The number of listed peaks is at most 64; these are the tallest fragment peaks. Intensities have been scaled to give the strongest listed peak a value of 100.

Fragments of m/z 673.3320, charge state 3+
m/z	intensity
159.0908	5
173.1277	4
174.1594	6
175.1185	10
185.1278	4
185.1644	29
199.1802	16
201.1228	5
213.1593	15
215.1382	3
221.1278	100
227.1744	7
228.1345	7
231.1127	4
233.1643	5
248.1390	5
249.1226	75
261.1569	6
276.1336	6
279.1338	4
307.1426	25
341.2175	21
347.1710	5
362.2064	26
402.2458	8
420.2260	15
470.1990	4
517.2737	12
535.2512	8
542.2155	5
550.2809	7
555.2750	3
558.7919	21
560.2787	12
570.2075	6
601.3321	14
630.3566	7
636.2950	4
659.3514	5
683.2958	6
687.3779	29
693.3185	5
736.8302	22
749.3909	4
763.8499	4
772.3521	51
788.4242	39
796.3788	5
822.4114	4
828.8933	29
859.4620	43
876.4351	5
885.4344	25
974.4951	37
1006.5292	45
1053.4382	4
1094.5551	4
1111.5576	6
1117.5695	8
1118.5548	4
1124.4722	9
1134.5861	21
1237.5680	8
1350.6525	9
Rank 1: TFLIASNC[+57.0215]HPQTIDIC[+57.0215]K
Reliability: 99%
Modified residues: carbamidomethylation on C8 and carbamidomethylation on C16; Formula: C87H140N24O27S2; Calculated monoisotopic mass: 2016.9761 Da; Precursor error: -1.0 ppm; Bond coverage: 12 of 16
Assignments: 221.1278 -> a2; 249.1226 -> b2; 772.3521 -> y13^2; 974.4951 -> y8; 828.8933 -> y14^2; 362.2064 -> b3; 885.4344 -> y15^2; 307.1426 -> y2; 736.8302 -> y12^2; 199.1802 -> int LI-28; 420.2260 -> y3; 535.2512 -> y4; 227.1744 -> int LI; 261.1569 -> int FL; 1111.5576 -> y9; 233.1643 -> int FL-28; 693.3185 -> y11^2; 876.4351 -> y15-18^2; 749.3909 -> y6; 185.1278 -> int IA; 636.2950 -> y10^2; 231.1127 -> b2-18; 215.1382 -> int TI; 555.2750 -> int PQTID

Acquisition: Material from Nicotiana benthamiana was analysed. Cleavage enzyme: trypsin. Instrument = Q Exactive; fragmentation = HCD.